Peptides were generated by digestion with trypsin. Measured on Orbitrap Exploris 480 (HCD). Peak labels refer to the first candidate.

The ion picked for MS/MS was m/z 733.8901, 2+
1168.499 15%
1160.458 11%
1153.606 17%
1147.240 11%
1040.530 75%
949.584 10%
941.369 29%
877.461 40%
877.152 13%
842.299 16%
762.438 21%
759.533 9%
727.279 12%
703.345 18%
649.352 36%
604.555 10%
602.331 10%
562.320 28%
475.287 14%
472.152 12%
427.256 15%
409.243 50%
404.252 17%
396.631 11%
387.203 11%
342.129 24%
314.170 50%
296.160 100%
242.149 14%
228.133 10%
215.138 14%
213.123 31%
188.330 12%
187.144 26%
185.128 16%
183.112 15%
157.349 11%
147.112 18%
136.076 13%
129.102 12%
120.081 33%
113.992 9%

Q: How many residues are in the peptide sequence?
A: 14 residues.

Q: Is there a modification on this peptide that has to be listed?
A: Yes, list acetylation on the N-terminus.

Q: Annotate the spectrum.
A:
| m/z | ion |
|---|---|
| 147.11 | y1 |
| 404.25 | y4 |
| 475.29 | y5 |
| 562.32 | y6 |
| 649.35 | y7 |
| 762.44 | y8 |
| 877.46 | y9 |
| 1040.53 | y10 |
| 1153.61 | y11 |
| 213.12 | b2 |
| 314.17 | b3 |
| 427.26 | b4 |
| 129.10 | y1-18 |
| 296.16 | b3-18 |
| 409.24 | b4-18 |
| 185.13 | a2 |
| 187.14 | internal-TL-28 |
| 215.14 | internal-TL |
| 136.08 | imm. Y |

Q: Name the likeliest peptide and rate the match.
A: {"[Acetyl]-AVTLYDLSSASGLK": "high"}

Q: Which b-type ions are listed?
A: b2, b3 and b4.